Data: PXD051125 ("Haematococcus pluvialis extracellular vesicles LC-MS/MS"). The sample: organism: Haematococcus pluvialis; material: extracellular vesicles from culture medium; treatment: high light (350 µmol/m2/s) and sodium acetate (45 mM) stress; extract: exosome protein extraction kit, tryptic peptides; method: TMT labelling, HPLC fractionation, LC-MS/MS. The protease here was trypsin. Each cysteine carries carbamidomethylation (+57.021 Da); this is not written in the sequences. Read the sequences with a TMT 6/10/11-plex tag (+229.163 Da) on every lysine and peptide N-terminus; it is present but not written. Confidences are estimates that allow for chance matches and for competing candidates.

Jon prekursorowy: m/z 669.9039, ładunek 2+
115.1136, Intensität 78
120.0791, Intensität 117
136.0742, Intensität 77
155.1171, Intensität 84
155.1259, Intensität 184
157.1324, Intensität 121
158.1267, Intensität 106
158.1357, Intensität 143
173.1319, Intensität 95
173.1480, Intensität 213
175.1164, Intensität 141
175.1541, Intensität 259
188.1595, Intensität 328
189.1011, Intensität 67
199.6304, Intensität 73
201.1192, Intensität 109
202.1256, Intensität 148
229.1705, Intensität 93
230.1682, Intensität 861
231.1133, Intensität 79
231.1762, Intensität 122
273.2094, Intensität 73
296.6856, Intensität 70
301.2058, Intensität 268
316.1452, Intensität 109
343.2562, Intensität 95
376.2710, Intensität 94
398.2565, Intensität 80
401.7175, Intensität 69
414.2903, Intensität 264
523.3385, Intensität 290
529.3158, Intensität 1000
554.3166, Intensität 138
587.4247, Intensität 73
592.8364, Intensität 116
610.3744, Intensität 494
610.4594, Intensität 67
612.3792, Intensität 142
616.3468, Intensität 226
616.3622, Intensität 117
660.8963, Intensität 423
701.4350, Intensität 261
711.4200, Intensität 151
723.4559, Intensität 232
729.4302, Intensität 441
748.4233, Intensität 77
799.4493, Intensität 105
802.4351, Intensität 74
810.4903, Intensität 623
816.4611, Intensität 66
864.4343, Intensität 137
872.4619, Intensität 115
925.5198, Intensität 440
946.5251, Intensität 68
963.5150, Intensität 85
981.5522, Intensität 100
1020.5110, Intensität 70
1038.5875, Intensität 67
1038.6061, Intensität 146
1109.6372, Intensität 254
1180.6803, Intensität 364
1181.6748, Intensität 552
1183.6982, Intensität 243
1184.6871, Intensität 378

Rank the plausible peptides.
ALDSISFK (99%)

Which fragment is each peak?
b3 at 529.3158 | whole tag at 230.1682 | y5 at 810.4903 | y3 at 610.3744 | b5 at 729.4302 | y6 at 925.5198 | precursor-18^2 at 660.8963 | y2 at 523.3385 | b1 at 301.2058 | b2 at 414.2903 | a5 at 701.4350 | y4 at 723.4559 | b4 at 616.3468 | b5-18 at 711.4200 | y7 at 1038.6061 | Imm-F at 120.0791 | y1 at 376.2710 | a1 at 273.2094 | b6 at 816.4611

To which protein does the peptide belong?
Zeta-carotene desaturase (A0A0K0TQ45, Haematococcus lacustris), residues 247 to 254; the same sequence is also encoded elsewhere (other genes: 1).

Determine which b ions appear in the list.
b1, b2, b3, b4, b5 and b6.

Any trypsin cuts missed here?
None present.